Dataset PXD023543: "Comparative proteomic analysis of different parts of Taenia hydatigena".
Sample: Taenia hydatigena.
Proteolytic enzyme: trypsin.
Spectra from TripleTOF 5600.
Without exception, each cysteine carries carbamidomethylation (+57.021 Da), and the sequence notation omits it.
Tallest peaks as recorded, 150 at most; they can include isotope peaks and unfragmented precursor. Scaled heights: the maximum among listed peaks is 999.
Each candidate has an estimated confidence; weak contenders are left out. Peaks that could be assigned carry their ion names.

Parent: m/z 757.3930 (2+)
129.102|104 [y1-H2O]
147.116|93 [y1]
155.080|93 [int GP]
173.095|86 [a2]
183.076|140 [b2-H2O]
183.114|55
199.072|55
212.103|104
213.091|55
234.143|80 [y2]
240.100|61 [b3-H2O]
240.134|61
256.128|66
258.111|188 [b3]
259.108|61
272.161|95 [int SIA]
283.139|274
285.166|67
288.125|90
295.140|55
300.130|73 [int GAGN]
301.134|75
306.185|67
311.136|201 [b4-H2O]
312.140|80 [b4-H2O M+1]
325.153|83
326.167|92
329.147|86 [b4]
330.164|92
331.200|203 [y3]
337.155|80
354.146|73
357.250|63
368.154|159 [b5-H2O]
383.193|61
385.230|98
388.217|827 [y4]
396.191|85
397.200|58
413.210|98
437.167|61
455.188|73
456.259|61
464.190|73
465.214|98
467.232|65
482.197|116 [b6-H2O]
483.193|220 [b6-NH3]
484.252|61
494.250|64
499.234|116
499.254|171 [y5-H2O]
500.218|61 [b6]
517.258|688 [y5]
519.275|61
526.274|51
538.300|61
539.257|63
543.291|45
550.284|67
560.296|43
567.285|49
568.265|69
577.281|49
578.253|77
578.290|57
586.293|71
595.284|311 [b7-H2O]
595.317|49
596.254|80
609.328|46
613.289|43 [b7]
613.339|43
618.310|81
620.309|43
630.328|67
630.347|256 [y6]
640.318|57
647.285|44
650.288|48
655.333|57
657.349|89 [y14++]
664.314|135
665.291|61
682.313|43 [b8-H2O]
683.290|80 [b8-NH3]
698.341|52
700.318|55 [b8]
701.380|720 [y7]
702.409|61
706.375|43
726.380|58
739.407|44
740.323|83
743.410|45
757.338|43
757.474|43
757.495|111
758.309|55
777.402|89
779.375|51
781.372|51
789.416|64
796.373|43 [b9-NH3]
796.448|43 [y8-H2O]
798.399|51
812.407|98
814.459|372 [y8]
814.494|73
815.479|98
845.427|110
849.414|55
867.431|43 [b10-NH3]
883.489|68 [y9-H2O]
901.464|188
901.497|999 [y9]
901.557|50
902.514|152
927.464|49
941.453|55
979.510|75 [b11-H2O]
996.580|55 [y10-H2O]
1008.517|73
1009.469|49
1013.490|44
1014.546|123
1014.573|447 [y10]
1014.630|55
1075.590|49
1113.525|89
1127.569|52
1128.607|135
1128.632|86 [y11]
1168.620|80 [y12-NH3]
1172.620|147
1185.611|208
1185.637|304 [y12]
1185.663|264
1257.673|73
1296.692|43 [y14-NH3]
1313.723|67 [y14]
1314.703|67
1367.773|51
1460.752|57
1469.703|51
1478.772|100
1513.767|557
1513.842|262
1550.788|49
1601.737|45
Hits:
- EAGAGNLSIAIEGPSK | 0.99
Modifications: none | Formula: C64H108N18O24 | Calculated monoisotopic mass: 1512.7784 Da | Share of listed intensity explained: 48% | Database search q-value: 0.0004 | Order not shown by the fragments: E1-A2